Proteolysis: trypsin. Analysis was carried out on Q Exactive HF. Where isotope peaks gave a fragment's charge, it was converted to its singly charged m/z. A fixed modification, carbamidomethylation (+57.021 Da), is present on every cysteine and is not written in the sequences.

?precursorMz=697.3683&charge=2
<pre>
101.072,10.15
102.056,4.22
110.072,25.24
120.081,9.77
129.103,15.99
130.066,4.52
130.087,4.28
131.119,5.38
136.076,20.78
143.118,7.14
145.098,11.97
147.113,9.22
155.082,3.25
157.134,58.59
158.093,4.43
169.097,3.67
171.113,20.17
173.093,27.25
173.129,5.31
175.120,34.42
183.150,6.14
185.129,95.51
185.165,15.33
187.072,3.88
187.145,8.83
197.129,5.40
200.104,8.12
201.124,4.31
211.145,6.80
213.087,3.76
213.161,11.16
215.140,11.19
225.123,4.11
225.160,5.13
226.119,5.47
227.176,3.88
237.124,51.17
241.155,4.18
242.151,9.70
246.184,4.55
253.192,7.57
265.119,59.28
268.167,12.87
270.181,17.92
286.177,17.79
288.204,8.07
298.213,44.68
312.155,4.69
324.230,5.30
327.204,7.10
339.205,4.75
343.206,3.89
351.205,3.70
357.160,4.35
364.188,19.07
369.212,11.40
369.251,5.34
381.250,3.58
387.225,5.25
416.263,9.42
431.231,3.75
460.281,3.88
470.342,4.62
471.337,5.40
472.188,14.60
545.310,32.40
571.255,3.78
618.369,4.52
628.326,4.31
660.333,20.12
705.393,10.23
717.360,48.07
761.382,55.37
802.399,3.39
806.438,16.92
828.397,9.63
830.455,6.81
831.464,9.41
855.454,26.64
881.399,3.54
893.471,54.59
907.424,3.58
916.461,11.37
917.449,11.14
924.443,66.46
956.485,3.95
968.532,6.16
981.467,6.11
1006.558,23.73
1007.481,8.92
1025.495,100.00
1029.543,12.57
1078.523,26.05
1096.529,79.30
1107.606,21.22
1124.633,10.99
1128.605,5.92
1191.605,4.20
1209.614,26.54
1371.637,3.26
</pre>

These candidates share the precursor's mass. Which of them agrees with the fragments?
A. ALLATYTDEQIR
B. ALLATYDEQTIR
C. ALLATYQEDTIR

Select A (ALLATYTDEQIR). Ion matches (b and y): 13 for A, 10 for B and 10 for C.

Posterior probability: 99%
Assigned peaks: y8 1025.495; b2 185.129; y9 1096.529; y7 924.443; internal TY 265.119; a2 157.134; y6 761.382; internal TY-CO 237.124; b3 298.213; y1 175.120; y4 545.310; internal AT 173.093; y10 1209.614; y9-H2O 1078.523; Y immonium 136.076; y5 660.333; internal LAT 286.177; internal LAT-H2O 268.167; internal AT-CO 145.098; Q immonium 101.072; internal QI 242.151; y3 416.263; y8-H2O 1007.481; y2 288.204; b4 369.251; y1-NH3 158.093; E immonium 102.056; y10-H2O 1191.605; internal LL 227.176; y7-NH3 907.424; internal AT-H2O 155.082